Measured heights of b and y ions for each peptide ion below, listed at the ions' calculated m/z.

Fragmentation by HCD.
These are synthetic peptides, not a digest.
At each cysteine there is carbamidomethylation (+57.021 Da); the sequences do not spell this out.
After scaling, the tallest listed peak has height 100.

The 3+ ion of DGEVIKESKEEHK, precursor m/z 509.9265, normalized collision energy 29
(147.113 33) y1
(173.056 41) b2
(302.098 69) b3
(379.196 56) y6^2
(401.167 9) b4
(507.764 60) y8^2
(542.257 11) y4
(564.306 97) y9^2
(613.841 100) y10^2
(678.362 45) y11^2
(691.333 41) b12^2
(706.873 13) y12^2
(757.384 13) y6
(771.388 14) b7
(886.427 13) y7

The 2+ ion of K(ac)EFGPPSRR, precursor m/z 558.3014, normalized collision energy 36
(175.119 83) y1
(300.155 88) b2
(301.153 5) b5^2
(306.682 21) y5^2
(335.193 28) y6^2
(408.727 100) y7^2
(447.224 25) b3
(473.249 16) y8^2
(504.245 6) b4
(515.305 5) y4
(612.358 8) y5
(669.379 18) y6
(816.448 18) y7
(941.484 26) b8
(945.490 18) y8

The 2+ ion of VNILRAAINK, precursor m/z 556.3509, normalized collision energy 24
(147.113 30) y1
(214.119 35) b2
(261.156 61) y2
(327.203 8) b3
(374.240 12) y3
(449.795 15) y8^2
(483.298 6) b9^2
(506.817 27) y9^2
(596.388 5) b5
(667.425 5) b6
(672.415 7) y6
(738.462 22) b7
(785.499 25) y7
(851.546 100) b8
(898.583 20) y8
(965.589 55) b9

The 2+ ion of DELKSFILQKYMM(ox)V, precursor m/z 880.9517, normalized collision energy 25
(245.077 68) b2
(265.122 100) y2
(358.161 55) b3
(396.162 56) y3
(486.256 20) b4
(559.225 39) y4
(573.288 38) b5
(683.374 21) b11^2
(687.320 80) y5
(702.375 76) y11^2
(720.356 26) b6
(748.895 44) b12^2
(758.917 82) y12^2
(815.379 65) y6
(822.412 100) b13^2
(823.438 98) y13^2
(833.440 70) b7
(928.463 100) y7
(946.524 33) b8
(1041.547 47) y8
(1074.583 36) b9
(1188.616 39) y9
(1202.678 38) b10
(1275.648 67) y10
(1365.741 20) b11
(1496.782 17) b12

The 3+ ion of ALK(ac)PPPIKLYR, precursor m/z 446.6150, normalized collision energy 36
(175.119 8) y1
(185.128 9) b2
(290.184 1) y4^2
(338.182 6) y2
(346.726 2) y5^2
(355.234 12) b3
(395.253 37) y6^2
(443.779 100) y7^2
(444.289 37) b8^2
(451.266 15) y3
(492.305 27) y8^2
(549.340 3) b5
(577.358 2) y9^2
(579.361 30) y4
(692.445 14) y5
(789.498 72) y6
(886.551 52) y7
(983.604 9) y8

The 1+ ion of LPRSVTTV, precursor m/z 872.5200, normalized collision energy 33
(367.245 87) b3
(419.250 26) y4
(454.277 14) b4
(506.282 22) y5
(553.346 27) b5
(662.383 100) y6
(755.441 45) b7
(759.436 42) y7

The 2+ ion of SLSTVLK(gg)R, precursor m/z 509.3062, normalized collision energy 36
(175.119 16) y1
(201.123 30) b2
(288.155 6) b3
(315.208 1) y4^2
(417.257 12) y2
(530.341 40) y3
(629.409 30) y4
(730.457 30) y5
(817.489 100) y6

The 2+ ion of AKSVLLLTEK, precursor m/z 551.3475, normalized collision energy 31
(147.113 6) y1
(200.139 35) b2
(276.155 4) y2
(287.171 6) b3
(377.203 16) y3
(386.240 3) b4
(490.287 13) y4
(499.324 2) b5
(515.829 15) y9^2
(603.371 15) y5
(612.408 3) b6
(716.455 25) y6
(725.492 2) b7
(815.524 17) y7
(902.556 100) y8

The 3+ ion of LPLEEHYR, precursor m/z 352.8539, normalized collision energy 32
(175.119 20) y1
(211.144 18) b2
(238.124 10) y3^2
(302.646 4) y4^2
(338.182 31) y2
(367.167 8) y5^2
(423.709 33) y6^2
(472.235 7) y7^2
(475.241 32) y3
(604.284 50) y4
(733.326 100) y5
(846.410 65) y6